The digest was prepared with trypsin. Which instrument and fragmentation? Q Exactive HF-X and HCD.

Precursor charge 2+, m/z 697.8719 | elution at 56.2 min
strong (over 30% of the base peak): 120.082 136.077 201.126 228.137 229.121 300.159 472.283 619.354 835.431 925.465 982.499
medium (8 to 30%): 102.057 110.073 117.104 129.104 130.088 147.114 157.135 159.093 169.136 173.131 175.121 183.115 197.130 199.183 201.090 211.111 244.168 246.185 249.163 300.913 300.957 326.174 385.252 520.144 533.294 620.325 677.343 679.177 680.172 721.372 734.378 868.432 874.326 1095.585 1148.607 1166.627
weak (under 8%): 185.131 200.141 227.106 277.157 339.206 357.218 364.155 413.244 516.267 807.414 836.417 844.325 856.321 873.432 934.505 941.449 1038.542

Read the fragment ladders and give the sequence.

A precursor at m/z 697.8719 with charge 2+ means a neutral mass of 1393.729 Da.

y ions: C-terminus first, starting mass water plus a proton (19.018):
y1 147.114: +128.096 = K
y2 246.185: +99.071 = V
y4 472.283: +226.098 = possibly E + P
y5 619.354: +147.071 = F
y6 734.378: +115.024 = D
y7 835.431: +101.053 = T
y8 982.499: +147.068 = F
y9 1095.585: +113.086 = L/I
y10 1166.627: +71.042 = A
From the final y ion to the full peptide (MH+): 228.11 = possibly D + L/I, or E + V, or M + P

b ladder as read from the N-terminus, with a proton (1.007) as the base:
b2 229.121: +228.114 = possibly D + L/I, or E + V
b3 300.159: +71.038 = A
b4 413.244: +113.085 = L/I

Together the steps give <gap 228.114>ALFTDF<gap 226.098>VK, with each open stretch written as its mass. Leu and Ile weigh the same, so both are written L.

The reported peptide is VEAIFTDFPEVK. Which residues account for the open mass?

VE accounts for the 228.114 gap (calc. 228.111).
PE accounts for the 226.098 gap (calc. 226.095).
Calculated mass 1393.713 Da; observed 1393.729 Da.

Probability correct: 0.99
Matched peaks:
229.121  b2
300.159  b3
120.082  imm F
982.499  y8
201.126  a2
472.283  y4
619.354  y5
835.431  y7
1166.627  y10
1148.607  y10-H2O
157.135  int AI-CO
1095.585  y9
129.104  y1-H2O
147.114  y1
385.252  a4
734.378  y6
246.185  y2
130.088  y1-NH3
326.174  int PEV
102.057  imm E
211.111  b2-H2O
201.090  int EA
227.106  int PE
364.155  int FTD
413.244  b4
185.131  int AI
357.218  y3-H2O